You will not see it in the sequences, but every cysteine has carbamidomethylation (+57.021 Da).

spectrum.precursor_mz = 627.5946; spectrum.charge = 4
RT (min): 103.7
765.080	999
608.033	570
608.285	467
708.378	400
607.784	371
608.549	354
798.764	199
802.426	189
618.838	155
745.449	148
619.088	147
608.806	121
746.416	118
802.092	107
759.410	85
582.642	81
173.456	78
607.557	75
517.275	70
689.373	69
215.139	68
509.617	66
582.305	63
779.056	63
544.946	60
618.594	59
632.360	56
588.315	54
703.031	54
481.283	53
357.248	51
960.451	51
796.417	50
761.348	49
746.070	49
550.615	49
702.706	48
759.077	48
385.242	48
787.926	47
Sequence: LTGLGQSNAALREHNSILETALAK (probable, 90%)
Modified residues: none; Mass error: -0.4 ppm; Matched intensity: 38%; Bonds covered: 9 of 23; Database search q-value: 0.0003; Source protein: Golgin subfamily A member 3 (Golga3, P55937); Residues: 1117-1140; Protein's organism: Mus musculus; Measured neutral mass: 2506.349 Da
Assigned peaks:
ion	m/z
y22^3	765.080
y20^3	708.378
y23^3	798.764
y7	745.449
y19^3	689.373
b2	215.139
y6	632.360
b17^3	588.315
a4	357.248
y21^3	746.070
b16^3	550.615
b20^3	702.706
b4	385.242

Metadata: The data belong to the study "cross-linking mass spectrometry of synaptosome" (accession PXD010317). The sample was prepared from Mus musculus. Sample details: run type: fraction series; strain: C57BL/6; material: hippocampus; extract: synaptosome fraction; treatment: DSSO cross-linking; fraction: SCX fraction 17. Proteolysis: trypsin. Tandem mass spectra were obtained on LTQ Orbitrap Elite by means of CID fragmentation.